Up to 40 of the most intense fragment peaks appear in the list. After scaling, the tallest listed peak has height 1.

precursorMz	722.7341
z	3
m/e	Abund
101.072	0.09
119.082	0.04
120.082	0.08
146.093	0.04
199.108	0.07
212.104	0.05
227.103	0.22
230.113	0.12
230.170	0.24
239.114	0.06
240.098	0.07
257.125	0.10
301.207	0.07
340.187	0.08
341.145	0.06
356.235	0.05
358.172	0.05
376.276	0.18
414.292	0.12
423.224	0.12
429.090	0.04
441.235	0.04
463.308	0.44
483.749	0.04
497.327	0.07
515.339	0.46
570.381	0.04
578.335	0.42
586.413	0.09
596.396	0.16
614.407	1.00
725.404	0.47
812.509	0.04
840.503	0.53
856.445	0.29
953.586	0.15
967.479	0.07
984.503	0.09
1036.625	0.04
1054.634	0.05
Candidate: (+229.16)-ALTVPELTQQMFDSK(+229.16), high
Calculated monoisotopic mass: 2165.1808 Da
Precursor mass error: -0.1 ppm
Bond coverage: 13 of 14
Observed mass: 2165.180 Da
Order not shown by the fragments: P5-E6
Fragment annotation: 614.407: b4+, 840.503: b6+, 725.404: y4+, 515.339: b3+, 463.308: y2+, 578.335: y3+, 856.445: y5+, 230.170: tag ion, 227.103: int. PE, 376.276: y1+, 596.396: b4-H2O+, 953.586: b7+, 230.113: int. TQ, 414.292: b2+, 257.125: int. QQ, 984.503: y6+, 586.413: a4+, 101.072: Q immonium, 340.187: int. PEL, 120.082: F immonium, 199.108: int. PE-CO, 497.327: b3-H2O+, 301.207: b1+, 967.479: y6-NH3+, 358.172: int. TQQ, 212.104: int. TQ-H2O, 1054.634: b8+, 812.509: a6+, 1036.625: b8-H2O+, 441.235: int. PELT, 483.749: y6-H2O++

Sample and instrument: Species sampled: Rattus norvegicus. Sample details: strain: INS-1E; material: cell lysate; medium: Krebs-Ringer bicarbonate HEPES buffer; multiplexed conditions: high glucose 16.7 mM and low glucose 2.5 mM at 5, 30 and 60 min. Protease for the digest: trypsin. The instrument used was LTQ Orbitrap Elite.